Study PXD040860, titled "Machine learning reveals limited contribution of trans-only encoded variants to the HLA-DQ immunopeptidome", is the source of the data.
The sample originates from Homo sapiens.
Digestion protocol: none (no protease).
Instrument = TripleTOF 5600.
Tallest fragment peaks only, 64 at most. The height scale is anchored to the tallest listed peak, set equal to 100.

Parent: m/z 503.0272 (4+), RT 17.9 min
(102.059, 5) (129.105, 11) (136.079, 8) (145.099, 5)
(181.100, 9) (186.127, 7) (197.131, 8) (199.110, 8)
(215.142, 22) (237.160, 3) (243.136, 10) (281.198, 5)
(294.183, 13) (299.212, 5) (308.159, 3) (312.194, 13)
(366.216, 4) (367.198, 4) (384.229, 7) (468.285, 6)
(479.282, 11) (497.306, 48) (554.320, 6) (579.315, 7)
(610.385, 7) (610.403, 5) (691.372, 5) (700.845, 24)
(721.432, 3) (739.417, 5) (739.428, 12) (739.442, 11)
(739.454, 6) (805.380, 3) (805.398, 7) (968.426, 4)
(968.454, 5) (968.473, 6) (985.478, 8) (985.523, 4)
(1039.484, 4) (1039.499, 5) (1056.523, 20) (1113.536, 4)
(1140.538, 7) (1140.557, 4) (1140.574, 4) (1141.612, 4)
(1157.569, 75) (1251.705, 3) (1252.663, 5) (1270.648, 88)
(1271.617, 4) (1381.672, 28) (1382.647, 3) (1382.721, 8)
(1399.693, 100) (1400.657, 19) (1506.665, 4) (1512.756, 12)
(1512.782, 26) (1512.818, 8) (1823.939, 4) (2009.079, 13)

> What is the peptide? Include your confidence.
GKPTIIEITAYNRRTFE (confidence 98%)

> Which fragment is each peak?
186.13 -> b2; 366.22 -> b4-18; 367.20 -> b4-17; 384.23 -> b4; 468.29 -> b9-18^2+; 497.31 -> b5; 554.32 -> PTIIE internal; 610.39 -> b6; 721.43 -> b7-18; 739.43 -> b7; 805.40 -> y6-17; 968.45 -> y7-17; 985.48 -> y7; 1039.50 -> y8-17; 1056.52 -> y8; 1140.54 -> y9-17; 1157.57 -> y9; 1252.66 -> y10-18; 1270.65 -> y10; 1381.67 -> y11-18; 1382.65 -> y11-17; 1399.69 -> y11; 1512.78 -> y12; 1823.94 -> y15; 2009.08 -> p